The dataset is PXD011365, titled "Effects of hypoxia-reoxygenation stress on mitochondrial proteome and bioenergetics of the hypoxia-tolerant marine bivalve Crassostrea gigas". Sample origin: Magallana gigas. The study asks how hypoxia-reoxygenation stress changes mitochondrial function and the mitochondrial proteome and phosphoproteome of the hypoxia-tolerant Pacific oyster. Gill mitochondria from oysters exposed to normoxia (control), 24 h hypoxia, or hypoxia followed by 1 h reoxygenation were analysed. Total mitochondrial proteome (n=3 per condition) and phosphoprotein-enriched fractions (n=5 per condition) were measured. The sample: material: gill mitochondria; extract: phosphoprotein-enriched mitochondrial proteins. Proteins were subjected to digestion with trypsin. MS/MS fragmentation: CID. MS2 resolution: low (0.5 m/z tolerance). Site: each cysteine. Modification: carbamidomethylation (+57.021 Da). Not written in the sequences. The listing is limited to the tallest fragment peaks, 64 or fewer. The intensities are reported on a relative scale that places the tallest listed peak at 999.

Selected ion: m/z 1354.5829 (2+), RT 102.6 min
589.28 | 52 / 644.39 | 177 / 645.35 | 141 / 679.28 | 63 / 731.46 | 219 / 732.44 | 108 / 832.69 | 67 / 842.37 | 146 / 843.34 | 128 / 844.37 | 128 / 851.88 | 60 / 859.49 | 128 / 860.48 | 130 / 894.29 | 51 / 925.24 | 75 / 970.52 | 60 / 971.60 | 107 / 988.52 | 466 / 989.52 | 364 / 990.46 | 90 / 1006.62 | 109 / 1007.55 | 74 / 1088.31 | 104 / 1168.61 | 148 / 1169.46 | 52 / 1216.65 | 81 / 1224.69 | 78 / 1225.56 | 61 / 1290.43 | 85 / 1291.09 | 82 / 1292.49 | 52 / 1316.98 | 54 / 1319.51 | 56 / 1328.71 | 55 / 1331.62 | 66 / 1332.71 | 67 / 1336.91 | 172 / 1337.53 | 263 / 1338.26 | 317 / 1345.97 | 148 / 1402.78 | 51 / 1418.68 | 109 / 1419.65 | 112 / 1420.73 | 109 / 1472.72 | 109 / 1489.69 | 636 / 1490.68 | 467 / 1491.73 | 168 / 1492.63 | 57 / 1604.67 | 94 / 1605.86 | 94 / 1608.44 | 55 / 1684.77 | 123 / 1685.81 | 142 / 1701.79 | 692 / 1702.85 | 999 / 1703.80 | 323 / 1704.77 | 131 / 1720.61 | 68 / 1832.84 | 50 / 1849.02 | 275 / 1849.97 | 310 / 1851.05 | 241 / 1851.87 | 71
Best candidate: EMLCYYFPDASNNDEKSPVSEGR
Confidence in the match: 99%
Mods: only the fixed ones
Calculated mass: 2707.1530 Da
Backbone bonds with an ion: 13 of 22
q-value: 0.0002
Residues the ladder does not order: E1-M2, L3-C4, N12-D14, P18-R23
Fragment assignments: y6 644.39, b5-18 679.28, y7 731.46, y7 13C 732.44, b6-18 842.37, y8 859.49, b6 860.48, y17^2 925.24, y9-18 970.52, y9-17 971.60, y9 988.52, y9 13C 989.52, y18^2 1006.62, y19^2 1088.31, y21^2 1224.69, b10 or y22^2 1290.43, y12 1331.62, y12 13C 1332.71, precursor-18^2 1345.97, y13 1418.68, y13 13C 1419.65, y14-17 1472.72, y14 1489.69, y14 13C 1490.68, y15 1604.67, y15 13C 1605.86, y16-17 1684.77, y16-17 13C 1685.81, y16 1701.79, b14-18 1702.85, b14-18 13C 1703.80, b14 1720.61, b15-17 1832.84, y17 1849.02, y17 13C 1849.97